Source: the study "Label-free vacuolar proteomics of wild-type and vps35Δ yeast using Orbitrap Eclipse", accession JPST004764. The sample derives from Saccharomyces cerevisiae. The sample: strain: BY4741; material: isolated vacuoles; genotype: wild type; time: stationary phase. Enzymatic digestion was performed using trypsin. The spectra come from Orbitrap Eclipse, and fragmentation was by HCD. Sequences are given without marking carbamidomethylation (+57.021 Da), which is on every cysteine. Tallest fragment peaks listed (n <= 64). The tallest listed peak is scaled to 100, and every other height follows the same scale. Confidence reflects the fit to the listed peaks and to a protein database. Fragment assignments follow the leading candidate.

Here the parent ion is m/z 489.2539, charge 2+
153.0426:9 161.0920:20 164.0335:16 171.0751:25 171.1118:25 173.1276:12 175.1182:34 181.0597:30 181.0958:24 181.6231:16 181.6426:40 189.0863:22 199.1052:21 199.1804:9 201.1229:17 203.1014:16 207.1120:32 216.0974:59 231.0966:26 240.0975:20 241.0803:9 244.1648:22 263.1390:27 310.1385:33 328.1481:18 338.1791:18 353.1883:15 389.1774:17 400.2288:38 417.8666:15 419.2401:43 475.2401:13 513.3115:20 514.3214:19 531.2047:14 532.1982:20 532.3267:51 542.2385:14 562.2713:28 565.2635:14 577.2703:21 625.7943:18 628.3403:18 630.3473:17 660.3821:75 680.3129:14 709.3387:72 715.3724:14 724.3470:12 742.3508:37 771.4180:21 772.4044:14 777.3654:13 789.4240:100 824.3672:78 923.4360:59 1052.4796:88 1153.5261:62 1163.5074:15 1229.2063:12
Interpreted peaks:
mz,ion
161.0920,a(2)
171.0751,b(2)-H2O
189.0863,b(2)
263.1390,y(2)
419.2401,y(3)
532.3267,y(4)
660.3821,y(5)
715.3724,b(6)
771.4180,y(6)-H2O
772.4044,y(6)-NH3
789.4240,y(6)
Best hit: STEQIRPF, probability 99%
PTMs: none
Formula: C43H68N12O14
Explained intensity: 24%
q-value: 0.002
Protein: Phenylalanine--tRNA ligase beta subunit (FRS1, P15624)
Protein positions: 99-106
Neutral mass: 976.493 Da
Peptide ends: one end was not made by the enzyme
Stretches of unproven order: S1-T2, P7-F8